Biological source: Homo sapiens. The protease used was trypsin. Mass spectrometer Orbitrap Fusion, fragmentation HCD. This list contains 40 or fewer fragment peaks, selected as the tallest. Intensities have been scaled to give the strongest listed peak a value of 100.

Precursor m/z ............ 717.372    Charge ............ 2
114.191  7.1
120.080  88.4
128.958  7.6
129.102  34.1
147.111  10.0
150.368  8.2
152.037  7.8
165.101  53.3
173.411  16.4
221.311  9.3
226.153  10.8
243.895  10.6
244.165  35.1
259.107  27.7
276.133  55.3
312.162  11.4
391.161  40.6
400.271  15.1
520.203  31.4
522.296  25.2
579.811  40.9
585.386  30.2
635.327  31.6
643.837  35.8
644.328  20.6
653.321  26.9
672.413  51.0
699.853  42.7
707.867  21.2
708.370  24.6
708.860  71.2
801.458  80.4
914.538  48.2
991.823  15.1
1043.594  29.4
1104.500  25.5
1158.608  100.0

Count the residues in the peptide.
12 amino acid residues.

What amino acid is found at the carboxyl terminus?
Lysine, i.e. K.

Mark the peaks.
y1 +K: 147.11
y2 +P: 244.17
y3 +R: 400.27
y5 +GK: 585.39
y6 +S: 672.41
y7 +E: 801.46
y8 +L: 914.54
y9 +E: 1043.59
y9²⁺: 522.30
y10 +D: 1158.61
y10²⁺: 579.81
y11²⁺ +Q: 643.84
b2 +FQ: 276.13
b3 +D: 391.16
b4 +E: 520.20
b11²⁺: 644.33
y1-H2O: 129.10
y2-H2O: 226.15
b2-NH3: 259.11
b11-H2O²⁺: 635.33
prec-H2O²⁺: 708.37
prec-NH3²⁺: 708.86
imm. F: 120.08

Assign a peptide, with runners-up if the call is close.
FQDELESGKRPK
Assignment confidence: very high, 99%

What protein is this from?
U2 snRNP-associated SURP motif-containing protein (U2SURP, O15042), residues 854 to 865.

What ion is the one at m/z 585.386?
m/z 585.386 is identified as y5, representing the last 5 residues (GKRPK), charge 1+.